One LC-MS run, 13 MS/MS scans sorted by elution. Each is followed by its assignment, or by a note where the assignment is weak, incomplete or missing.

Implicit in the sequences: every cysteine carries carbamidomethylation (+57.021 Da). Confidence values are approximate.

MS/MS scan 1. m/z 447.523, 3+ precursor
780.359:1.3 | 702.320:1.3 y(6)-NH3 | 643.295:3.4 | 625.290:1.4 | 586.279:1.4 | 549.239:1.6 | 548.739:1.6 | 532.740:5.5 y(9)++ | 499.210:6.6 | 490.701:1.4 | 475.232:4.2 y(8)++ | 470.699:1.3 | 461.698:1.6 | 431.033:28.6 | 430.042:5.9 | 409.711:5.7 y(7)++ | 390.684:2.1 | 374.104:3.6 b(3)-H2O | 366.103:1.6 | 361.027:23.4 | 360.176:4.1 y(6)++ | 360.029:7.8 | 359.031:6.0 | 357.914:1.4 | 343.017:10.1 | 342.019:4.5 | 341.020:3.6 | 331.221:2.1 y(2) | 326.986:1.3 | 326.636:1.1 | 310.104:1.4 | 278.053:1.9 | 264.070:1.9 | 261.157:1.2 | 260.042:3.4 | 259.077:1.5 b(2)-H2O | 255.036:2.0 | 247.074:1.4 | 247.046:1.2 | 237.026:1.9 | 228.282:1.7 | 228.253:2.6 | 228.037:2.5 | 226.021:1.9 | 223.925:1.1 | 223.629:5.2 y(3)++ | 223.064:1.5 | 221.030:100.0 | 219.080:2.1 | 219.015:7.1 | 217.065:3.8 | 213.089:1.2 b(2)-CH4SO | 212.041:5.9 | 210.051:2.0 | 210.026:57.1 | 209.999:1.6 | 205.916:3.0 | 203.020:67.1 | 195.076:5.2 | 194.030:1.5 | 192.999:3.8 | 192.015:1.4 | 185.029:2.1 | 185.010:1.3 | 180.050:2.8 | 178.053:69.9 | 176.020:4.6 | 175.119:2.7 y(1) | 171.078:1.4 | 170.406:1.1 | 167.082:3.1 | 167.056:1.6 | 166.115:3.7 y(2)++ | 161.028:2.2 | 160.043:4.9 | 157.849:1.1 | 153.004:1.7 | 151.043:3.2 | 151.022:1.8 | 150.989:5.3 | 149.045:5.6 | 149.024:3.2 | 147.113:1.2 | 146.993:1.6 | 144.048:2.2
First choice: EM[Oxidation]DMVTGDDRR
How sure: very likely, 90%

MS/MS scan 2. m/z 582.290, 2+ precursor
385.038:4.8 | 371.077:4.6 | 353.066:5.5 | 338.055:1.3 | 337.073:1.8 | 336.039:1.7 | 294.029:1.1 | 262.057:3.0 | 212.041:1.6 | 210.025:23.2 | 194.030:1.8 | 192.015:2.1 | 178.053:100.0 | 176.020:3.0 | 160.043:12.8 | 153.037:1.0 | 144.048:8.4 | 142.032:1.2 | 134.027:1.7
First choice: QNLM[Oxidation]EGTNIK
How sure: toss-up, 60%

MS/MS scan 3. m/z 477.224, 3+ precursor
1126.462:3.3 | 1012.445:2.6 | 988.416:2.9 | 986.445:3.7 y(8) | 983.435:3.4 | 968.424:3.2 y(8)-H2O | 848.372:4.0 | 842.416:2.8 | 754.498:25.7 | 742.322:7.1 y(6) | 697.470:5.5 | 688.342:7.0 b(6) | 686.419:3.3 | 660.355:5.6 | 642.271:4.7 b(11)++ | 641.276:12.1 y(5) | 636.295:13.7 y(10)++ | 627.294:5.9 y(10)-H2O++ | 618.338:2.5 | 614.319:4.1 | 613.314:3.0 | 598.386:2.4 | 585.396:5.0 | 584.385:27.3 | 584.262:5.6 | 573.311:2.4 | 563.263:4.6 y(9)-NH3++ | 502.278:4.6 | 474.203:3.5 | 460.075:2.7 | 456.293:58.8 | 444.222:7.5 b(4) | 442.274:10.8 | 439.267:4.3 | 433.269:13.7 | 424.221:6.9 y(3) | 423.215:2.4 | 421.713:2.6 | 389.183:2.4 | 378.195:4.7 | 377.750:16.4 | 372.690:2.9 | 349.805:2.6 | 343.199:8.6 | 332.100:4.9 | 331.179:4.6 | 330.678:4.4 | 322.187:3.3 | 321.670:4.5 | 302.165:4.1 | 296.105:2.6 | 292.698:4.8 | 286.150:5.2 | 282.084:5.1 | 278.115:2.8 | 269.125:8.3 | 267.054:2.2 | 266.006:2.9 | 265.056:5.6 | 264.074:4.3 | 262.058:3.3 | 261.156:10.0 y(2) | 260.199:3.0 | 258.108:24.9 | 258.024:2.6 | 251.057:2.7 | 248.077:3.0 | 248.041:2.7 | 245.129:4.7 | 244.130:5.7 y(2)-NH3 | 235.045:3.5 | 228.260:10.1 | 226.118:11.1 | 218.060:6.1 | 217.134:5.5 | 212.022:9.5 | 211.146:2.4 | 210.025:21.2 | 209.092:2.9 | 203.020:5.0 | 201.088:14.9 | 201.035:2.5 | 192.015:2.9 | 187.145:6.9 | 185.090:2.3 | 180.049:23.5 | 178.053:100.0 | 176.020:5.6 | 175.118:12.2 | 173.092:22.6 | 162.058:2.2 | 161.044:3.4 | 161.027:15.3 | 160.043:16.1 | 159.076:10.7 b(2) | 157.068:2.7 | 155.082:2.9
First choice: GTERPFTGCYNK
How sure: very likely, 90%

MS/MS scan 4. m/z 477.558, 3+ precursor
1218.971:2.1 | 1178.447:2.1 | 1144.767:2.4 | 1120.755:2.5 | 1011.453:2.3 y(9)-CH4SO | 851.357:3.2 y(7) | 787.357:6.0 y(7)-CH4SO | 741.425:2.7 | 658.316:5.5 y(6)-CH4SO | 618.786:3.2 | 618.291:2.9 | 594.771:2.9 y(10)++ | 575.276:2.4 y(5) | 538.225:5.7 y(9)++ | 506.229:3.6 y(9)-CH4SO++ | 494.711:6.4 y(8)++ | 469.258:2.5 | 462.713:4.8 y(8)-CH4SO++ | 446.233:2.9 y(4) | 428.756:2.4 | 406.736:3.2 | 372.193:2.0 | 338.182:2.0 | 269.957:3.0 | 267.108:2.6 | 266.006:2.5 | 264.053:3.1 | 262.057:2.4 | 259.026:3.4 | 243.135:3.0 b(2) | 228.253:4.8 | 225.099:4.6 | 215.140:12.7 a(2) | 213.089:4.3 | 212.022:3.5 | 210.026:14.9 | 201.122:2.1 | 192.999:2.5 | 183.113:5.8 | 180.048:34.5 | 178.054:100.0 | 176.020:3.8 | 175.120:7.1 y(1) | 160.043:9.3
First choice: LELSHEM[Oxidation]EAAER
How sure: near certain, 99%

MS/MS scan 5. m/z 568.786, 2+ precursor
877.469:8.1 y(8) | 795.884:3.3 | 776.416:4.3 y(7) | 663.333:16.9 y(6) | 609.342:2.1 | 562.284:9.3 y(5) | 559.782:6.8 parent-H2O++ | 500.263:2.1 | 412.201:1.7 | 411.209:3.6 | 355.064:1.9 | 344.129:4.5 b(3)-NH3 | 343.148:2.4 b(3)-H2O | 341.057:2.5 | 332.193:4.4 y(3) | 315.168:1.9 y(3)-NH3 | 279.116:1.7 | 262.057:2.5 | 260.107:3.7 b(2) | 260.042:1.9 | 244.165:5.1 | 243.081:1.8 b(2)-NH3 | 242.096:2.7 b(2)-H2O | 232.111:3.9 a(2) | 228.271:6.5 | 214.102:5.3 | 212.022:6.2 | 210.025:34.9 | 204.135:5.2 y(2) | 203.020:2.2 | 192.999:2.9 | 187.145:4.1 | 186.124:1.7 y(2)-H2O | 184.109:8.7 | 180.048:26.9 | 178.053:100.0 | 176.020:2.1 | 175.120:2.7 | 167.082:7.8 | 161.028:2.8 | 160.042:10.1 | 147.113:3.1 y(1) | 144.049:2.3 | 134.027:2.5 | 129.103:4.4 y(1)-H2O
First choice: QMTITTEQGK
How sure: near certain, 99%

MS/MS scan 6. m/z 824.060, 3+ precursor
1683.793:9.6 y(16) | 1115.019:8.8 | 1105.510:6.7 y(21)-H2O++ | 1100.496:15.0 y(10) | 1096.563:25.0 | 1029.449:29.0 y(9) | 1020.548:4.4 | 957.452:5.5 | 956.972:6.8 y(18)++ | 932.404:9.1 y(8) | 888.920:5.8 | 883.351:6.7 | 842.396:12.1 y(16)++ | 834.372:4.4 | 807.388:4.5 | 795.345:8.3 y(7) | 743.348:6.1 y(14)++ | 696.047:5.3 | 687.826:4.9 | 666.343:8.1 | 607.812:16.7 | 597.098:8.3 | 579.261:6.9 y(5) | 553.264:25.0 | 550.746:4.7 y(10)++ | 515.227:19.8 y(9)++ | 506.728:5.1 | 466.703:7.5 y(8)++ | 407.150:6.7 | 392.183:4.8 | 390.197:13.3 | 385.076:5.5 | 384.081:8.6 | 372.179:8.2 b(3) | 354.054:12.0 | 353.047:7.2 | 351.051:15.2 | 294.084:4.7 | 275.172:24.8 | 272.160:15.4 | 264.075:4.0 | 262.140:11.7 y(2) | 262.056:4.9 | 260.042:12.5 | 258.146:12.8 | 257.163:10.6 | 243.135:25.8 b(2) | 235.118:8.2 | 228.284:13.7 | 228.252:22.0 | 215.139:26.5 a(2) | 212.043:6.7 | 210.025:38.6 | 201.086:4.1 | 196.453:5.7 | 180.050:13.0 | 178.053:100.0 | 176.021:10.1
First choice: IEEADTKPTTNGIAPHTDSTEDK
How sure: near certain, 99%

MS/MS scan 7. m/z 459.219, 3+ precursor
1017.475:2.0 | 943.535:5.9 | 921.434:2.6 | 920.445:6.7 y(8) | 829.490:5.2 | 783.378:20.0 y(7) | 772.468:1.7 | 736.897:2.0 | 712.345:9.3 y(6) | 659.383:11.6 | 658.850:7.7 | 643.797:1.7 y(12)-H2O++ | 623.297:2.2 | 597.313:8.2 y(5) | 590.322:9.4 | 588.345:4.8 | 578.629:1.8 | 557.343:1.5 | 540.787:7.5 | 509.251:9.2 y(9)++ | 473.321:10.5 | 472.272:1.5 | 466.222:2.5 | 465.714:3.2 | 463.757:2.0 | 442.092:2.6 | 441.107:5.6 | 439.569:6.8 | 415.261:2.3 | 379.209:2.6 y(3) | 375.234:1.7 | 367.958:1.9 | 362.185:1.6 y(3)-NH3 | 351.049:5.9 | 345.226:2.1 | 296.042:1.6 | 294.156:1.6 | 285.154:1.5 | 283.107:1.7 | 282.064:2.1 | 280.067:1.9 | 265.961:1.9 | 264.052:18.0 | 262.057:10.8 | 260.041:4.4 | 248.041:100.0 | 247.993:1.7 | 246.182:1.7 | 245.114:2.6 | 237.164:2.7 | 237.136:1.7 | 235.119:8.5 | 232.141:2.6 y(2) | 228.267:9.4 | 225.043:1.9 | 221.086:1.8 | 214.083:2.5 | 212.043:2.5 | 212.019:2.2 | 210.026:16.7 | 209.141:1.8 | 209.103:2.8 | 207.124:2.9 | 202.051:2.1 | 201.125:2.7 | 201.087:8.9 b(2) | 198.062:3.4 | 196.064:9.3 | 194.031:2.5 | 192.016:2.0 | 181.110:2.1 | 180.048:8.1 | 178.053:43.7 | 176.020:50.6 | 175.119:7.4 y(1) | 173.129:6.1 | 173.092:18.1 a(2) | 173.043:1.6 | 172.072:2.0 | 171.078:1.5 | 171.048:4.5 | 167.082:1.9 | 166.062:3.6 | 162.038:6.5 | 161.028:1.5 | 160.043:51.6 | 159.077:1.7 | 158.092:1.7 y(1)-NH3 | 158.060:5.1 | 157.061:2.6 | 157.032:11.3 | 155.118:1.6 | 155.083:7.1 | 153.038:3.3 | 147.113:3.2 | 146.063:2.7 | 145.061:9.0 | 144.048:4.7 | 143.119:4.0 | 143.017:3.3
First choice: AEASPHADAFFGR
How sure: very likely, 90%

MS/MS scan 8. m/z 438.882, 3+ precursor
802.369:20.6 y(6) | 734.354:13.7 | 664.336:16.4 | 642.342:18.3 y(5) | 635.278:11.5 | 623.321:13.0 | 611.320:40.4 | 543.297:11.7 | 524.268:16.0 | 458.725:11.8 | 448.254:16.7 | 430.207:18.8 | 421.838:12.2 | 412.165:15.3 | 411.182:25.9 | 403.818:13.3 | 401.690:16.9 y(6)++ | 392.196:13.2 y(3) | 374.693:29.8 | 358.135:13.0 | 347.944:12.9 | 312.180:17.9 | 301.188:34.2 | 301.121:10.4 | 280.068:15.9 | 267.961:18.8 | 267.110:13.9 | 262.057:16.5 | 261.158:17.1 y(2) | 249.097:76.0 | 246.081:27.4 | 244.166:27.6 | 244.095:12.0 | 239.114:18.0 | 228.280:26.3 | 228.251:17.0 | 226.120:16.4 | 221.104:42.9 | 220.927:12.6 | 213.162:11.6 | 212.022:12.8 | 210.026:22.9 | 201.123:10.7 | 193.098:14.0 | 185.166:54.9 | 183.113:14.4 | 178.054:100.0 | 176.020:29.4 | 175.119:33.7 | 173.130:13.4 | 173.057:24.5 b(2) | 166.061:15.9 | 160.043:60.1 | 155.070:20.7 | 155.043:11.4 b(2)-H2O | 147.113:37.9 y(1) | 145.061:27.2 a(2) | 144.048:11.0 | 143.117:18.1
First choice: DGQVLCHLMNK
How sure: very likely, 90%

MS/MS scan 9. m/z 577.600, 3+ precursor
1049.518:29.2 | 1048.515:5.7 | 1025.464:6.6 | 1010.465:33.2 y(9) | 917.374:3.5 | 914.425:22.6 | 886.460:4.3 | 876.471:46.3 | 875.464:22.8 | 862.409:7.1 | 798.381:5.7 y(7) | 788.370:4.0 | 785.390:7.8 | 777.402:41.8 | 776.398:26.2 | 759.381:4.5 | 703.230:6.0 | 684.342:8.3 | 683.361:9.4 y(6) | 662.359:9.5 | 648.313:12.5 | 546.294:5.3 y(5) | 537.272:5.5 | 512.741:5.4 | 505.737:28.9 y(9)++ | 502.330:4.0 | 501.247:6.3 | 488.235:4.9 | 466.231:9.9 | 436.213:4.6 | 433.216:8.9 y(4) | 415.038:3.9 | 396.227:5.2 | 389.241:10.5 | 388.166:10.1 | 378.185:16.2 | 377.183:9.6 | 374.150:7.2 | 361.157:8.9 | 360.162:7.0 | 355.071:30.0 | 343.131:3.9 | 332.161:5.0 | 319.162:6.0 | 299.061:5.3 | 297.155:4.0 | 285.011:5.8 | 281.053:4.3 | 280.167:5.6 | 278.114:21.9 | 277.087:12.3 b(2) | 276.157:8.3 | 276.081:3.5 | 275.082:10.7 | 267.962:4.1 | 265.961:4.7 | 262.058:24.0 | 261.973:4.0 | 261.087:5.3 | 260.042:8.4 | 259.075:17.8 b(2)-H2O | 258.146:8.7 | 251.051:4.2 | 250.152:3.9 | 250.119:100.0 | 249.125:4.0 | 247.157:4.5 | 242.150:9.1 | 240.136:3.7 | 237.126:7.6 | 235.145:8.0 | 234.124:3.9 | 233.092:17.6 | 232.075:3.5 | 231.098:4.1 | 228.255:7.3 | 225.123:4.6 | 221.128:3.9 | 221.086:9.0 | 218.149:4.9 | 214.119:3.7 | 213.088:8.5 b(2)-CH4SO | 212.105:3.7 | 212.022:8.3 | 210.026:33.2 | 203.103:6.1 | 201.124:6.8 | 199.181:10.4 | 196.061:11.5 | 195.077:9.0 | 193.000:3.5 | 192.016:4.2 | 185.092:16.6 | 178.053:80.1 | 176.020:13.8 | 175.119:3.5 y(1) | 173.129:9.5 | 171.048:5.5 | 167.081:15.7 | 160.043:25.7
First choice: EM[Oxidation]FPSIPDDHIGNSR
How sure: very likely, 90%
Likely also present: NYVNCLLEK (2+), giving y(2) 276.157, b(2) 278.114, b(3) 377.183, y(3) 389.241, y(5) 662.359, y(6) 776.398, y(7) 875.464

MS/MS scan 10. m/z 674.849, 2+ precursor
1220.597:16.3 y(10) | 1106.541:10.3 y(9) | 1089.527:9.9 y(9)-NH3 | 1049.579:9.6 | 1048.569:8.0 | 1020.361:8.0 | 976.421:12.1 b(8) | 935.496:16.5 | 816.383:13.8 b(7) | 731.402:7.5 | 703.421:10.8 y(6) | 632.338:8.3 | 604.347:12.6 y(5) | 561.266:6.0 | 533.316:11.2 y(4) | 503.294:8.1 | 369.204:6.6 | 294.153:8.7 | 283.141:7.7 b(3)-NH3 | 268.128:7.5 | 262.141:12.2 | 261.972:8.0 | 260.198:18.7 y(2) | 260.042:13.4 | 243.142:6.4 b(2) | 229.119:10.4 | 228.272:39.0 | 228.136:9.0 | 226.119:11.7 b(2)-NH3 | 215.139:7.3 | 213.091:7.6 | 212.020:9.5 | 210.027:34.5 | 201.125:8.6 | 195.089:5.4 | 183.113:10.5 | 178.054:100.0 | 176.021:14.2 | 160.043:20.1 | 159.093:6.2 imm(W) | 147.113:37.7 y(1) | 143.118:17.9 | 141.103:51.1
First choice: KNGCWVACILK
How sure: near certain, 99%

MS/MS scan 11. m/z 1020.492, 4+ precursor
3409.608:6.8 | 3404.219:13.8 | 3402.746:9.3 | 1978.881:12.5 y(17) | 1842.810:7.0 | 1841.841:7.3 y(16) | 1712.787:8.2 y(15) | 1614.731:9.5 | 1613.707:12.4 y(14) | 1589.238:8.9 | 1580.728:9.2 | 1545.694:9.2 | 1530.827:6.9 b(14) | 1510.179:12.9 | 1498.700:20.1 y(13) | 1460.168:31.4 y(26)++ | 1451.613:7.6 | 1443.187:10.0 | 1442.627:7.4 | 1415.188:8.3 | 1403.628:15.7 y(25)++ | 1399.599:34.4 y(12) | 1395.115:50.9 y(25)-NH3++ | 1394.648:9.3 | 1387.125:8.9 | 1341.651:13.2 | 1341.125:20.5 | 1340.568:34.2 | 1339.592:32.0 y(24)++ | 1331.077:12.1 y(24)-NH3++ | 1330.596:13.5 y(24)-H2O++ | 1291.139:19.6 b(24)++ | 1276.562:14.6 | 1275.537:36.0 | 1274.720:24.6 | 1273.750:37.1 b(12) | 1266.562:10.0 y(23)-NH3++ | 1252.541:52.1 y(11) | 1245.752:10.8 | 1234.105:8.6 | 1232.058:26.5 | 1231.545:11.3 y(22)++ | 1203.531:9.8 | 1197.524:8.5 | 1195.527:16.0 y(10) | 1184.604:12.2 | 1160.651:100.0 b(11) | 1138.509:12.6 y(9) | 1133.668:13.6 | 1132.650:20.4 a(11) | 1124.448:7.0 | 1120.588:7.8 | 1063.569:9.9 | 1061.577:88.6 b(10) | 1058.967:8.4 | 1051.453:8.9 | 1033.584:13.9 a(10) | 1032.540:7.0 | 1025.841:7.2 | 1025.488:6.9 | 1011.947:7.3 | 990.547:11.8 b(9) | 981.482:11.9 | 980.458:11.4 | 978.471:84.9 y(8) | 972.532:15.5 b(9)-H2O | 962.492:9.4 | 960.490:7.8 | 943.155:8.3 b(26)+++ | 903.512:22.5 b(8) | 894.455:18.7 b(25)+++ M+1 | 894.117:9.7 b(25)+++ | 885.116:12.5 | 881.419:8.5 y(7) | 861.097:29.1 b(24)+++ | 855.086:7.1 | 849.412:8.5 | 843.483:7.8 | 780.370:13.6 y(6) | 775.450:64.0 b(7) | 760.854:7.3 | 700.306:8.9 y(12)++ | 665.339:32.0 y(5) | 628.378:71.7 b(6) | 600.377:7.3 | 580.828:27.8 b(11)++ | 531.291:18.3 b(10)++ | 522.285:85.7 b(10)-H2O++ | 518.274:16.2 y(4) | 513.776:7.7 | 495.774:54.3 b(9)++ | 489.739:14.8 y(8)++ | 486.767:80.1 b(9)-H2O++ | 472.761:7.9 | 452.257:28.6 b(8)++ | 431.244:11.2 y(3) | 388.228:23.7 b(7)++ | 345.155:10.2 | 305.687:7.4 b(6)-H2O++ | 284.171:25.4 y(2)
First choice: RAVTSLFQSAVIQESGSTTHHEVDVFGGCPTDFSFHK
How sure: near certain, 99%

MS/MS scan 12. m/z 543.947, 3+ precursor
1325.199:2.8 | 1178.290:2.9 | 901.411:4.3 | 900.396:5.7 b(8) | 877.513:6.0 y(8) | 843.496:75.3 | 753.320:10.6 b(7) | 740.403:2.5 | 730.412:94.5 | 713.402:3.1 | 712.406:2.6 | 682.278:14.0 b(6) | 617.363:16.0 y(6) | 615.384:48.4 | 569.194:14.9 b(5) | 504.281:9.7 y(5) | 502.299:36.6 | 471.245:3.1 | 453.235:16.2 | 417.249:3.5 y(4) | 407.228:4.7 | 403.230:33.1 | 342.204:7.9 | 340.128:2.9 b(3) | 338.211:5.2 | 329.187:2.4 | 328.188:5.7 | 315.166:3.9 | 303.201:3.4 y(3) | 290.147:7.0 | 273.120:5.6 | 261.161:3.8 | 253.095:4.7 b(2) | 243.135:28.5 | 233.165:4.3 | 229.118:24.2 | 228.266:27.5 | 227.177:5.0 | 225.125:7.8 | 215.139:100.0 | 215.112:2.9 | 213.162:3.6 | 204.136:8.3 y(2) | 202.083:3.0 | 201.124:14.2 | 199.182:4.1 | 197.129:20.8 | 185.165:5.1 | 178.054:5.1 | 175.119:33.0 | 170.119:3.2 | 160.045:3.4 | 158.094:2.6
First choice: DHSDNLAFLLSNVGK
How sure: very likely, 90%
Likely also present: EIIDLVLDR (2+), giving y(1) 175.119, b(2) 243.135, y(2) 290.147, y(3) 403.230, b(4) 471.245, y(4) 502.299, y(5) 615.384, y(6) 730.412, y(7) 843.496

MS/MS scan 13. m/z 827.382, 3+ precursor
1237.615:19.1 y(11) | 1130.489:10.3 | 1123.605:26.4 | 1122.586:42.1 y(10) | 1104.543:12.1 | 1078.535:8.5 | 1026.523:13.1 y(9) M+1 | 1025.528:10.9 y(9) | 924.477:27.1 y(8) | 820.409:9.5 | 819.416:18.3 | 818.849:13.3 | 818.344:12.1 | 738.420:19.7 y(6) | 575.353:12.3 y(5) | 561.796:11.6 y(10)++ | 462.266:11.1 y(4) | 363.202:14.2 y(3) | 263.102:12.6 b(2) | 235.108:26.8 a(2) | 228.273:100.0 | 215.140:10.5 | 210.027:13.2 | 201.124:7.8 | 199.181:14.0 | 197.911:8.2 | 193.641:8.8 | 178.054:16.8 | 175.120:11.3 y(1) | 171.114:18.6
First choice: DFGDVDYFGNLDPTGEYIVSTR
How sure: very likely, 90%

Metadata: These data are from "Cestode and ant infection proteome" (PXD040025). Material from Temnothorax nylanderi was analysed. Proteolysis was carried out with trypsin. MS2 spectra: HCD, acquired on Q Exactive HF.